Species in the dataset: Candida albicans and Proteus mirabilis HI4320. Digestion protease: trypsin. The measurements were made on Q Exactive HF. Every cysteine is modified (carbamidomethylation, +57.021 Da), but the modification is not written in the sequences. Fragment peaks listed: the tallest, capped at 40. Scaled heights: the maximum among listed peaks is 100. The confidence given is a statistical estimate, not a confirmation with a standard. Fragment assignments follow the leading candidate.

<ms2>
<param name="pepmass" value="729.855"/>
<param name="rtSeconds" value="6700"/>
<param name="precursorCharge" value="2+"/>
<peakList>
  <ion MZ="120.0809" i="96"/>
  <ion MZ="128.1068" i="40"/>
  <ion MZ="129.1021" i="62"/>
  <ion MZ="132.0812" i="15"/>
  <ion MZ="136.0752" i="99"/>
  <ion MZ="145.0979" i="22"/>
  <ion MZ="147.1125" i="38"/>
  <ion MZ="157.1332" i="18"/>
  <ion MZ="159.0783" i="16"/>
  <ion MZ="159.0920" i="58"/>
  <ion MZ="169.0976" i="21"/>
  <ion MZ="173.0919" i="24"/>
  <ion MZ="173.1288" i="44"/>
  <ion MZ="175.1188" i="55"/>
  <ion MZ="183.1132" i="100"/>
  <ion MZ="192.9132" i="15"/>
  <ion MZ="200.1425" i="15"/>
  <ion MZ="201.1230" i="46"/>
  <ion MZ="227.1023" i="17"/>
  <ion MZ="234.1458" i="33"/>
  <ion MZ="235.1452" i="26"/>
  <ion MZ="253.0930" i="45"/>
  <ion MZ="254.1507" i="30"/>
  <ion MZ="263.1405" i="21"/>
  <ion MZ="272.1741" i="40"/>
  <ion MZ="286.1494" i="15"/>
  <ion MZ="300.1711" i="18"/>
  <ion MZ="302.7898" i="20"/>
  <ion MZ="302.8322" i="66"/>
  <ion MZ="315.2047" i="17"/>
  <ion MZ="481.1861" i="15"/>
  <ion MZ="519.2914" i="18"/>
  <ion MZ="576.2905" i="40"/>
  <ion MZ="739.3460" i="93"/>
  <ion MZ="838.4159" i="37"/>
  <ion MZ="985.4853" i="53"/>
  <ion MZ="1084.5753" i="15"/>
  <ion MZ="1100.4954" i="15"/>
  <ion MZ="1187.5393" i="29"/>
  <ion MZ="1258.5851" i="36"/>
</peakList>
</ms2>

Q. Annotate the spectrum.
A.
- 175.12: y1 +R
- 576.29: y4 +SWQ
- 739.35: y5 +Y
- 838.42: y6 +V
- 985.49: y7 +F
- 1100.50: y8 +D
- 1187.54: y9 +S
- 1258.59: y10 +A
- 201.12: b2 +VT
- 286.15: y2-NH3
- 183.11: b2-H2O
- 254.15: b3-H2O
- 173.13: a2
- 145.10: int(TA-CO)
- 173.09: int(TA)
- 235.15: int(VY-CO)
- 263.14: int(VY)
- 120.08: Imm-F
- 136.08: Imm-Y
- 159.09: Imm-W

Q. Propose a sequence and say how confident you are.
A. VTASDFVYSWQR
Probability: 99%

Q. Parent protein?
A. Periplasmic murein peptide-binding protein (mppA, B4EWJ7, Proteus mirabilis), residues 111 to 122.

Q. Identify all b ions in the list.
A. b2.

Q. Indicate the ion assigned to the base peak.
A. The m/z 183.1132 peak is b2-H2O, meaning the first 2 residues (VT), charge 1+ after loss of water.